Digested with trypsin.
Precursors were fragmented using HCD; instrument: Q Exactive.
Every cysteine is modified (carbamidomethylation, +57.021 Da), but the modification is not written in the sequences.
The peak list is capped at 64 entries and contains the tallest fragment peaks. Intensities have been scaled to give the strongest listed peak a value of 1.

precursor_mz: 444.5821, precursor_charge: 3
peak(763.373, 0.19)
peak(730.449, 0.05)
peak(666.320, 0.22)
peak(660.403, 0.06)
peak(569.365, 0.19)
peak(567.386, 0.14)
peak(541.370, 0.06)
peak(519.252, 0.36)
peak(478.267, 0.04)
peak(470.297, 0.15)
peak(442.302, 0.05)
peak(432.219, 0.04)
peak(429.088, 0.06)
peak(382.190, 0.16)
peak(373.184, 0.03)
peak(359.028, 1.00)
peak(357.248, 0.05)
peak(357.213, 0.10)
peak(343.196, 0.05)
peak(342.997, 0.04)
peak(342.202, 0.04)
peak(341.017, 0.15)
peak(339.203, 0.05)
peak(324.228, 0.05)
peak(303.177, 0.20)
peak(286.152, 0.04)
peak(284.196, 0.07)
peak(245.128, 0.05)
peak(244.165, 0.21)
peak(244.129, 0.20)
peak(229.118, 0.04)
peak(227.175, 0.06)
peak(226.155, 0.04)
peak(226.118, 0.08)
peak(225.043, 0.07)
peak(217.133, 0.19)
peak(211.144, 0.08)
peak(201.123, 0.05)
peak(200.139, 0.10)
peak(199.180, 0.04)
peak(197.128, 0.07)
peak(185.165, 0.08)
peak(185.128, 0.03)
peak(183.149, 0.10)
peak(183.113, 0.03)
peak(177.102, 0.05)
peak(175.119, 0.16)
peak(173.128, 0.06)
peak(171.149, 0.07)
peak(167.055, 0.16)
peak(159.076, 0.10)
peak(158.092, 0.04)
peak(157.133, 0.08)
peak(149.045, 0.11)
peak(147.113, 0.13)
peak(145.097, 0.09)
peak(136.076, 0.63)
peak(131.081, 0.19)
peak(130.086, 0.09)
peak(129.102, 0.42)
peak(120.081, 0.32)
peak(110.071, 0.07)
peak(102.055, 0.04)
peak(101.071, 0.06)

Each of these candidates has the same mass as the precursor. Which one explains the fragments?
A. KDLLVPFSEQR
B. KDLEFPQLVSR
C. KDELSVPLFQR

A fits best.

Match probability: 0.99
Peaks accounted for: 101.071 = immonium Q | 102.055 = immonium E | 120.081 = immonium F | 158.092 = y1-NH3 | 175.119 = y1 | 226.118 = b2-H2O | 244.129 = b2 | 286.152 = y2-NH3 | 303.177 = y2 | 339.203 = b3-H2O | 342.202 = DLL internal | 357.213 = b3 | 373.184 = y6-H2O^2+ | 382.190 = y6^2+ | 432.219 = y3 | 442.302 = a4 | 470.297 = b4 | 519.252 = y4 | 541.370 = a5 | 569.365 = b5 | 666.320 = y5 | 763.373 = y6